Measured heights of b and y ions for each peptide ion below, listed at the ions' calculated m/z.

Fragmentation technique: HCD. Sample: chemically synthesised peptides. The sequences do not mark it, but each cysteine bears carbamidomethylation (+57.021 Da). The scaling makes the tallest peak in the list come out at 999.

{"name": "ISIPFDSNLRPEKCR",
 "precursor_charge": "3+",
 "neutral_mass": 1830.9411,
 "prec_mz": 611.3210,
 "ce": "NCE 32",
 "mzs": [175.119,201.123,463.245,580.304,637.817,689.340,711.351,759.878,760.388,816.420,859.936],
 "intensities": [30,60,20,140,110,30,170,999,569,70,120],
 "label": ["y1","b2","y3","y9(2+)","y10(2+)","y5","y11(2+)","y12(2+)","b7","y13(2+)","y14(2+)"]}

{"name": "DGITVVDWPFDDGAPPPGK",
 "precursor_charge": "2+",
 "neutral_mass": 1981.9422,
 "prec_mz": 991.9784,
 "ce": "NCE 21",
 "mzs": [147.113,387.187,398.240,486.256,495.293,585.324,700.351,798.888,849.412,853.405,886.430,983.483,1097.526,1283.605,1398.632,1488.664,1497.701],
 "intensities": [30,70,110,210,999,170,180,50,110,110,390,579,969,240,470,330,420],
 "label": ["y1","b4","y4","b5","y5","b6","b7","y15(2+)","y16(2+)","y9","b8","b9","y11","y12","y13","b14","y14"]}

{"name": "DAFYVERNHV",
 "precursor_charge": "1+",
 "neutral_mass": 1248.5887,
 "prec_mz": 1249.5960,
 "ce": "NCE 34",
 "mzs": [187.071,255.145,334.140,369.188,497.203,525.289,596.271,654.332,725.314,753.400,881.415,916.464,995.458,1063.532,1132.517,1134.569],
 "intensities": [20,190,350,180,230,380,110,60,30,50,280,50,150,30,220,999],
 "label": ["b2","y2","b3","y3","b4","y4","b5","y5","b6","y6","b7","y7","b8","y8","b9","y9"]}

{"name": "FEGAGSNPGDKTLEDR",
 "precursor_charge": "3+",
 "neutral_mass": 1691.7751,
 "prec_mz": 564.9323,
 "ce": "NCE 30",
 "mzs": [175.119,277.118,290.146,334.140,419.188,515.762,532.273,572.783,616.299,633.320,644.810,680.329,708.839,761.415,773.361,933.464,1030.516],
 "intensities": [40,260,50,80,20,160,20,70,50,80,210,80,999,60,160,30,180],
 "label": ["y1","b2","y2","b3","y3","y9(2+)","y4","y10(2+)","y11(2+)","y5","y12(2+)","y13(2+)","y14(2+)","y6","y15(2+)","y8","y9"]}

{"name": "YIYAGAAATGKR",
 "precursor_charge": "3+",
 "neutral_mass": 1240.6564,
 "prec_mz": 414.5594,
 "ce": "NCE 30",
 "mzs": [266.664,277.155,302.182,337.701,360.235,366.212,401.730,461.283,483.262,532.320,539.804,603.357,674.394,731.416,802.453,965.516],
 "intensities": [80,240,180,270,20,70,749,20,999,689,70,729,539,60,569,40],
 "label": ["y5(2+)","b2","y6(2+)","y7(2+)","y3","y8(2+)","y9(2+)","y4","y10(2+)","y5","y11(2+)","y6","y7","y8","y9","y10"]}

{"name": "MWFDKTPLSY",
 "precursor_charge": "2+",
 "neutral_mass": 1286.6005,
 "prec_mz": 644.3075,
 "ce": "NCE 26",
 "mzs": [182.081,269.113,318.127,453.713,465.195,479.250,510.255,553.771,578.787,580.222,580.298,708.393,809.365,823.420,906.418,970.488,1019.502,1106.534,1156.567],
 "intensities": [220,430,709,40,70,250,30,80,90,20,50,40,130,250,10,999,240,90,120],
 "label": ["y1","y2","b2","b7(2+)","b3","y4","b8(2+)","b9(2+)","y9(2+)","b4","y5","y6","b6","y7","b7","y8","b8","b9","y9"]}

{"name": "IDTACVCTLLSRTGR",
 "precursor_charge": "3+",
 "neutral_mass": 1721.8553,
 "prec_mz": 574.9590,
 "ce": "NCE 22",
 "mzs": [229.118,330.166,401.203,452.272,532.287,561.234,581.822,661.837,697.356,747.879,805.393],
 "intensities": [330,90,30,10,140,10,190,529,360,999,609],
 "label": ["b2","b3","b4","y8(2+)","y9(2+)","b5","y10(2+)","y11(2+)","y12(2+)","y13(2+)","y14(2+)"]}